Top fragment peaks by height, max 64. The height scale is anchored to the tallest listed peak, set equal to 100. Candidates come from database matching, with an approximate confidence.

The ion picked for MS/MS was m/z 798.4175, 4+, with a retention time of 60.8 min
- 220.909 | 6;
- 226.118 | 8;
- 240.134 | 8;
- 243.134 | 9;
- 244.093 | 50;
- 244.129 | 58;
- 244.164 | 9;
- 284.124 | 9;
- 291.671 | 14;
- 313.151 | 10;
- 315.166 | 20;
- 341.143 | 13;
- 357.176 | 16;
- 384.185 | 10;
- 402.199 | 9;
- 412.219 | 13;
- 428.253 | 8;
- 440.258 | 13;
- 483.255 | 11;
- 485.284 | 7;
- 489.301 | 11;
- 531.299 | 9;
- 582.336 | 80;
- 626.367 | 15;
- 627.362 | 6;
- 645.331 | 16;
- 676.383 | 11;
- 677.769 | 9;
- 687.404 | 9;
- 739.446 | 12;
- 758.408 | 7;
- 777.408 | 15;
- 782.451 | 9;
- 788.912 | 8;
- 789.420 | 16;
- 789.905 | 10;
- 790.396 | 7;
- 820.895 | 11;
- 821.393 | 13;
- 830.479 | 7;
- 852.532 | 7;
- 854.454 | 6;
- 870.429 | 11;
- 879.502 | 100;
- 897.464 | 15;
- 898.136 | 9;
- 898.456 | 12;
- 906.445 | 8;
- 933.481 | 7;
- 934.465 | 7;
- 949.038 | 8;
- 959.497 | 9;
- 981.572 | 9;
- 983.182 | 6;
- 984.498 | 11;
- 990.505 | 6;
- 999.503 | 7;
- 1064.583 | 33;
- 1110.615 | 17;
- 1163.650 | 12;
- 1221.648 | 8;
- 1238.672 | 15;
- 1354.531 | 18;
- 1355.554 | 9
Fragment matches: 485.284 [y(5)], 582.336 [y(6) +P], 291.671 [y(6)^2], 782.451 [y(8) +SI], 879.502 [y(9) +P], 440.258 [y(9)^2], 1064.583 [y(11) +GQ], 1163.650 [y(12) +V], 687.404 [y(14)^2 +PI], 830.479 [y(17)^2 +GKT], 854.454 [y(26)^3], 897.464 [y(27)^3 +E], 959.497 [y(29)^3 +SV], 983.182 [y(30)^3 +A], 244.129 [b(3) +SGV], 315.166 [b(4) +A], 402.199 [b(5) +S], 226.118 [b(3)-18], 384.185 [b(5)-18], 483.255 [b(6)-18], 313.151 [int QPS]
Peptide: SGVASVESSSGEAFHVGKTPIVGQPSIPGGPVR
ID confidence: highly likely, 90%
Mods: none
Formula: C139H224N40O46
Theoretical neutral mass: 3189.6418 Da
Matched intensity: 48%
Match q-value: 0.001
Organism: Bos taurus
Specificity: one end was not made by the enzyme
Residues the ladder does not order: S1-V3, S8-V16, G17-T19, P20-I21, G23-Q24, S26-I27, G29-R33

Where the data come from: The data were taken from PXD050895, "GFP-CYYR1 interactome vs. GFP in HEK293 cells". The biological material was derived from Homo sapiens. Conditions of this sample: strain: HEK293; material: cell lysate; extract: GFP-Trap affinity pull-down. For digestion, trypsin was used. Fragmentation: HCD; instrument: Q Exactive HF-X.